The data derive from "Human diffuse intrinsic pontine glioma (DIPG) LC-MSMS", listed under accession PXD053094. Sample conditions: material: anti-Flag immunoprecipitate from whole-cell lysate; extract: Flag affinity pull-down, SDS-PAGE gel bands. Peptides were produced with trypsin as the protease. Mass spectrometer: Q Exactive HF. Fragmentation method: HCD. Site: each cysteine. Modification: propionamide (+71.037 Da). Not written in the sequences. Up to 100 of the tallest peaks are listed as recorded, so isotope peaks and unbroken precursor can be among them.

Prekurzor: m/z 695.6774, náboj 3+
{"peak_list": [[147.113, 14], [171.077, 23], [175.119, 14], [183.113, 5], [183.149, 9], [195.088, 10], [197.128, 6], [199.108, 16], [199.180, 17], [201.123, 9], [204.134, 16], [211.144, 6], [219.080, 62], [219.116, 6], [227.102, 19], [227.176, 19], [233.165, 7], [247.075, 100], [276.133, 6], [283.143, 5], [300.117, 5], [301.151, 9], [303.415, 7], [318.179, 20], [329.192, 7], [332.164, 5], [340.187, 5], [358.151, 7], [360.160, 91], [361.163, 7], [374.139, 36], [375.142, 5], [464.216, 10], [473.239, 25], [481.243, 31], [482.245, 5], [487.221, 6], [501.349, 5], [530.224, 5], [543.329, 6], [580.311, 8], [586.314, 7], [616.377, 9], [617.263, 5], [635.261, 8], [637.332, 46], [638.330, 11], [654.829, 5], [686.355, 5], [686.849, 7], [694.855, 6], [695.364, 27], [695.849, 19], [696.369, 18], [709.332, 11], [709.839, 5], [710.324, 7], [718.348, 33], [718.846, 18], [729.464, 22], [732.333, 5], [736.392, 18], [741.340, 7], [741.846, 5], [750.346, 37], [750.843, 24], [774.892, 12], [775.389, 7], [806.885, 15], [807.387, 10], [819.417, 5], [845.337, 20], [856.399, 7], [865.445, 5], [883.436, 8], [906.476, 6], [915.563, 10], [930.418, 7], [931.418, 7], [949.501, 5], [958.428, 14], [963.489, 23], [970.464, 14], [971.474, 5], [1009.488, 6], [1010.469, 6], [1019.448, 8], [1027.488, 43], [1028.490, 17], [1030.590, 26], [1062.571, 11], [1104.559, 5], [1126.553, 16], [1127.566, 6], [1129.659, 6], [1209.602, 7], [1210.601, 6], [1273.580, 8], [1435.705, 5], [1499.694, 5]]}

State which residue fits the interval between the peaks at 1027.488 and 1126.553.
The gap is 99.065, which matches valine (V), residue mass 99.068.

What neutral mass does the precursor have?
2084.010 Da [(m/z − 1.00728) × 3].

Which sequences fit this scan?
- DMIILPEM[+15.9949]VGSM[+15.9949]VGVYNGK (confidence 99%)

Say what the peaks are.
y1+ = 147.113 | LP-CO internal = 183.149 | PE-CO internal = 199.108 | II-CO internal = 199.180 | y2+ = 204.134 | LP internal = 211.144 | a2+ = 219.080 | PE internal = 227.102 | II internal = 227.176 | b2+ = 247.075 | y3-NH3+ = 301.151 | y3+ = 318.179 | a3+ = 332.164 | LPE internal = 340.187 | b3+ = 360.160 | b3+ M+1 = 361.163 | PEM[+15.9949] internal = 374.139 | PEM[+15.9949] internal M+1 = 375.142 | y4-NH3+ = 464.216 | b4+ = 473.239 | y4+ = 481.243 | y4+ M+1 = 482.245 | LPEM[+15.9949] internal = 487.221 | y5+ = 580.311 | PEM[+15.9949]VGS internal = 617.263 | y6+ = 637.332 | y6+ M+1 = 638.330 | y14-CH4SO++ = 718.348 | y14-CH4SO++ M+1 = 718.846 | y7+ = 736.392 | y14-H2O++ = 741.340 | y14-H2O++ M+1 = 741.846 | y14++ = 750.346 | y14++ M+1 = 750.843 | y15-CH4SO++ = 774.892 | y15-CH4SO++ M+1 = 775.389 | y15++ = 806.885 | y15++ M+1 = 807.387 | y8+ = 883.436 | y10-CH4SO+ = 963.489 | y9+ = 970.464 | y9+ M+1 = 971.474 | y10-H2O+ = 1009.488 | y10-NH3+ = 1010.469 | y10+ = 1027.488 | y10+ M+1 = 1028.490 | y11+ = 1126.553 | y12-CH4SO+ = 1209.602 | y12-CH4SO+ M+1 = 1210.601 | y12+ = 1273.580 | y14+ = 1499.694

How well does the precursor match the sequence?
Calc. m/z 695.6737, error +5.3 ppm.